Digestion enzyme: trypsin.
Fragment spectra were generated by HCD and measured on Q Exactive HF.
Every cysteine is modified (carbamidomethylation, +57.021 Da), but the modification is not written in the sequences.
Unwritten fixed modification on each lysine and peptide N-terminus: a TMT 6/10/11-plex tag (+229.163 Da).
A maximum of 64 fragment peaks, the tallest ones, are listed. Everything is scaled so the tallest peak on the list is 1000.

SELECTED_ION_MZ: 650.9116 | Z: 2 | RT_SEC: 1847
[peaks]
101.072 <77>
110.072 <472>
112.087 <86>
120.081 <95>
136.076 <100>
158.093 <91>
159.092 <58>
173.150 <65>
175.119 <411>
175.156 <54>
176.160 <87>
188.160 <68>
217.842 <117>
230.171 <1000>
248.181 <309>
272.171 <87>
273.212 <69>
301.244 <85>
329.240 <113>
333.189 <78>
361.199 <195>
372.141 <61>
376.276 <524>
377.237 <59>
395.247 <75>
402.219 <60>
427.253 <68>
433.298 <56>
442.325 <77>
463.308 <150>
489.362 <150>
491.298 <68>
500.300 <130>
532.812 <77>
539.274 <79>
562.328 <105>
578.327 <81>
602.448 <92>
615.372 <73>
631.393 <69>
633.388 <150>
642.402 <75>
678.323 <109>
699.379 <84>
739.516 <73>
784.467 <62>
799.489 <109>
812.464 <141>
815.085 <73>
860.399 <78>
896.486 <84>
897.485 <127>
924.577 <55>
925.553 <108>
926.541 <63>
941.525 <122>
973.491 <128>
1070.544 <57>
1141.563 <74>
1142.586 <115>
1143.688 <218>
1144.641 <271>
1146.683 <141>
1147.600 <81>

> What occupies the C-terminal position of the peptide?
Lysine, written K.

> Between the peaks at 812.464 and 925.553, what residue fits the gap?
Here the gap is 113.089, a match for leucine or isoleucine (L/I) with its residue mass of 113.084.

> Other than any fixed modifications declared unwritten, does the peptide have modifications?
Nope.

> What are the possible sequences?
FGQHLIK
Est. probability: 95%
Other candidates: nothing close

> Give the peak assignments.
- 101.072: imm Q
- 110.072: imm H
- 120.081: imm F
- 230.171: whole tag
- 376.276: y1
- 377.237: b1
- 489.362: y2
- 562.328: b3
- 602.448: y3
- 642.402: precursor-NH3^2
- 699.379: b4
- 739.516: y4
- 784.467: a5
- 812.464: b5
- 924.577: y6
- 925.553: b6

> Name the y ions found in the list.
y1, y2, y3, y4 and y6.

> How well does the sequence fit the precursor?
Calc. m/z 650.9107, error +1.4 ppm.

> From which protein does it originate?
Bis(5'-adenosyl)-triphosphatase (Fhit, Q9JIX3), residues 5 to 11.